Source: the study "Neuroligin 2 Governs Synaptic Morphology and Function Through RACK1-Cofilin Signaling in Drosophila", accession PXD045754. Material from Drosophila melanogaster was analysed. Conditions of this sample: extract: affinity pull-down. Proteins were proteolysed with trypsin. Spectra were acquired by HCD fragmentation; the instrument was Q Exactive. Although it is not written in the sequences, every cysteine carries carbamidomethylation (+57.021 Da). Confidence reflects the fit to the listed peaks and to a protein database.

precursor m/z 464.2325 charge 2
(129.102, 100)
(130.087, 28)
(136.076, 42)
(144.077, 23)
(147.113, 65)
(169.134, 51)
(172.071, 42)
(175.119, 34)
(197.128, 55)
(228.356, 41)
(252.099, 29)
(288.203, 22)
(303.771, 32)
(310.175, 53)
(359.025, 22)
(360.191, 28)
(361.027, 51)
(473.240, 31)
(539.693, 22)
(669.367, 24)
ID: NGSPVYYK
Posterior probability: 0.99
Modifications: none | Chemical formula: C43H62N10O13 | Calculated monoisotopic mass: 926.4498 Da | Bond coverage: 5 of 7 | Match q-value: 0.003 | Species: Drosophila melanogaster | Order not fixed by the main ion series: N1-G2, P4-V5
Fragment ions:
  129.102 y1-H2O+
  147.113 y1+
  310.175 y2+
  172.071 b2+
  136.076 imm Y
  473.240 y3+
  360.191 internal PVY
  130.087 y1-NH3+
  669.367 y5+
  144.077 a2+